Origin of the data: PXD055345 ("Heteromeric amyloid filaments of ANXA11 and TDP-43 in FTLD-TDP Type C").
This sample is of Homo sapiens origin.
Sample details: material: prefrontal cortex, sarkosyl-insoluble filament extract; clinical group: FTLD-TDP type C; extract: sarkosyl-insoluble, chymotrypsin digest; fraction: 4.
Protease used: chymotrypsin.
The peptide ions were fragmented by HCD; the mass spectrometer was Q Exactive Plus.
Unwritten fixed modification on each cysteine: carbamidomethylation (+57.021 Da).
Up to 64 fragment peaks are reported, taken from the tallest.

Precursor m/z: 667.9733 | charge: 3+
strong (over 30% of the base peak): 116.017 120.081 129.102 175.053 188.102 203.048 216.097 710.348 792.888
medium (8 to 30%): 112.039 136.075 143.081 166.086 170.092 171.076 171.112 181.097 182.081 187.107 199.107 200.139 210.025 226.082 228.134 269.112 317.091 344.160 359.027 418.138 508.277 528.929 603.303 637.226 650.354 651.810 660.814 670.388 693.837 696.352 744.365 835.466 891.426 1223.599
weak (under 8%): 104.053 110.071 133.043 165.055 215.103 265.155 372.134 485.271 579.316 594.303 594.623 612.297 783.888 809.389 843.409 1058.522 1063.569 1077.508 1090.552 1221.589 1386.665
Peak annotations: b1+ 203.048 | y14++ 792.888 | a1+ 175.053 | Imm-F 120.081 | int NT 216.097 | int NT-CO 188.102 | y1+ 166.086 | Imm-Y 136.075 | int TP 199.107 | b3+ 418.138 | int LG 171.112 | b2+ 317.091 | int KA 200.139 | y13++ 744.365 | int TP-H2O 181.097 | y8+ 835.466 | int PTYCD 637.226 | int DV-CO 187.107 | y12++ 693.837 | y11+ 1223.599 | y4+ 508.277 | y11-H2O++ 603.303 | y14+++ 528.929 | y6+ 650.354 | y16-H2O++ 891.426 | int AA 143.081 | Imm-C(cam) 133.043 | y12+ 1386.665 | y15++ 843.409 | y14-H2O++ 783.888 | y10+ 1063.569 | y11++ 612.297 | y5+ 579.316 | int DV 215.103 | y2+ 265.155
Proposed sequence: [Acetyl]-CNTPTYCDLGKAAKDVF
Confidence: almost certain, 99%
Modified residues: acetylation on the N-terminus
Formula: C86H132N22O29S2
Monoisotopic mass: 2000.8972 Da
Error: +0.4 ppm
Matched intensity: 63%
Bonds covered: 13 of 16
Source protein: Non-selective voltage-gated ion channel VDAC3 (VDAC3, Q9Y277)
Residues: 2-18
Organism: Homo sapiens
Neutral mass: 2000.898 Da
Order taken from the database: D8-L9, G10-K11, K14-D15